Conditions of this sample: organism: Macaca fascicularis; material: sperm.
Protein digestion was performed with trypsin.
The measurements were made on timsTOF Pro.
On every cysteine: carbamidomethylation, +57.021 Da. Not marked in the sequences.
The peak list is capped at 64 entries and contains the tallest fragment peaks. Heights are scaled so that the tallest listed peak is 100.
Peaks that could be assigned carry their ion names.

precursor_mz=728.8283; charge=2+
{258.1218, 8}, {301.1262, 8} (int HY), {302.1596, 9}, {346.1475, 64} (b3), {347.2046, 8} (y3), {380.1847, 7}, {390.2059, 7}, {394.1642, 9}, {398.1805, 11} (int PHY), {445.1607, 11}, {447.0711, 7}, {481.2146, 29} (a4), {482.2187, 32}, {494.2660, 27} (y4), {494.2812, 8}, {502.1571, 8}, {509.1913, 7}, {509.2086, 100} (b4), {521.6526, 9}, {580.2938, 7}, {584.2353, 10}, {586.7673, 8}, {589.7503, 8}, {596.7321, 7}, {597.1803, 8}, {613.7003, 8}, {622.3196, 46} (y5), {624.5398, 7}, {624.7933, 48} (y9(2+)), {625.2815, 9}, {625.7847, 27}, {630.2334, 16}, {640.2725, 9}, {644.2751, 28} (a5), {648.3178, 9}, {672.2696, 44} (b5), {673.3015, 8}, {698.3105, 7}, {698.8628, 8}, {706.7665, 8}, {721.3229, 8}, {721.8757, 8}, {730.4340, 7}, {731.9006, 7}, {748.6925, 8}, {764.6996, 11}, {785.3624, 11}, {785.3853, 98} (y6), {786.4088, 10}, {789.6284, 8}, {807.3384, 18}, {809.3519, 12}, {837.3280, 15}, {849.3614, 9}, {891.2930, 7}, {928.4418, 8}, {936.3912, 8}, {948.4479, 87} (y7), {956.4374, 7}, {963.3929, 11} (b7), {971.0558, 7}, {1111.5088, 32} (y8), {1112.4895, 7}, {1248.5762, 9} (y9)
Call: [Glu->pyro-Glu]-EPHYYYQFTAR
Est. probability: 0.70